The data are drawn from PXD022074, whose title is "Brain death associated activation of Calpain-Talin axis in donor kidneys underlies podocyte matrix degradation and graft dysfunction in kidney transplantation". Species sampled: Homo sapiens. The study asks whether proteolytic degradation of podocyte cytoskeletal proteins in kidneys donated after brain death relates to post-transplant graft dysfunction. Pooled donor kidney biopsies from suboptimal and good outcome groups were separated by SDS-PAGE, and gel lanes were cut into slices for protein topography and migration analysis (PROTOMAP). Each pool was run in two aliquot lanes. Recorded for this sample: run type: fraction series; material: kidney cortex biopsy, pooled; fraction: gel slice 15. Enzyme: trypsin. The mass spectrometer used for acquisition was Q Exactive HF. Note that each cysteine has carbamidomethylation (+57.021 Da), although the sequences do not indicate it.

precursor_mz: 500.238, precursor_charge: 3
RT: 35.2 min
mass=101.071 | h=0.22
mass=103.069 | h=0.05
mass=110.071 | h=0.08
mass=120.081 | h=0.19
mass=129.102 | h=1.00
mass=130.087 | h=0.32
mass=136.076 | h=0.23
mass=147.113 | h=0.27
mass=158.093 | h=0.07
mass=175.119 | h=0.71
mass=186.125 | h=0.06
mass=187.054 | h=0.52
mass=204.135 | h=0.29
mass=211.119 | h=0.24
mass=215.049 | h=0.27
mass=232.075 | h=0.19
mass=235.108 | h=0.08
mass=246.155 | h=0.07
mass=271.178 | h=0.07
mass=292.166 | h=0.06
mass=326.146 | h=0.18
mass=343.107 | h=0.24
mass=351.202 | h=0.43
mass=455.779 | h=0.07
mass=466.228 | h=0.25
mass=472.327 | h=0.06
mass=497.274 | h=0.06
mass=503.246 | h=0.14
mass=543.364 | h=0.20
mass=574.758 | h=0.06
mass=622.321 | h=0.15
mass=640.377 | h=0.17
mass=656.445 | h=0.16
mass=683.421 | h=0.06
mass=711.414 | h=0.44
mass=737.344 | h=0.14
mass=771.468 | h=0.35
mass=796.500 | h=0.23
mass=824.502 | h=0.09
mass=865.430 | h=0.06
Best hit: CAQ[-17.0265]YKKDGVDFGK
Confidence: 0.75
Peak assignments: 120.081 is immonium F; 129.102 is y1-H2O; 130.087 is y1-NH3; 136.076 is immonium Y; 147.113 is y1; 186.125 is y2-H2O; 204.135 is y2; 232.075 is b2; 343.107 is b3; 351.202 is y3; 466.228 is y4; 497.274 is y9²⁺; 574.758 is b10²⁺; 622.321 is y6; 737.344 is y7; 865.430 is y8